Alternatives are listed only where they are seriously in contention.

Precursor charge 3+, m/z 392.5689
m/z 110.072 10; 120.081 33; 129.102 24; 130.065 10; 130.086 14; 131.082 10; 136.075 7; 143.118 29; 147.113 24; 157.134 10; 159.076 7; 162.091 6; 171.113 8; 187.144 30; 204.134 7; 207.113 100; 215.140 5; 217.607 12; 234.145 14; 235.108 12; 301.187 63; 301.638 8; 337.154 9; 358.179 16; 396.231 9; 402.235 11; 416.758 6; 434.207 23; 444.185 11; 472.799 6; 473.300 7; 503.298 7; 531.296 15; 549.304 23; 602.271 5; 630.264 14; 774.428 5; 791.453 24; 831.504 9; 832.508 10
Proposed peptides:
- AVTIFIRGGNK (prob. 99%)
Modified residues: none; Mass error: +2.2 ppm; Share of listed intensity explained: 31%; Bonds covered: 5 of 10; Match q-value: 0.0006; Observed mass: 1174.685 Da; Stretches of unproven order: A1-V2, T3-I4, F5-I6, R7-G9
Fragment ions:
120.08	immonium F
129.10	y1-H2O
130.09	y1-NH3
131.08	y2++
143.12	a2
147.11	y1
171.11	b2
396.23	y7++
503.30	y9++
531.30	y5
774.43	y7-NH3
791.45	y7
Likely interfering peptide: DGDRWIPCSK, charge 3, m/z 392.85; its peaks: y2 234.15, y3 337.15, y4 434.21, b4 444.19, b5 630.26

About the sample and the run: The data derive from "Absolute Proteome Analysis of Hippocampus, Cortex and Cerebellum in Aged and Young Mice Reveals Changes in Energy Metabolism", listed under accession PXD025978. The biological source of the sample is Mus musculus. Digestion: trypsin. Acquired on Q Exactive HF with HCD.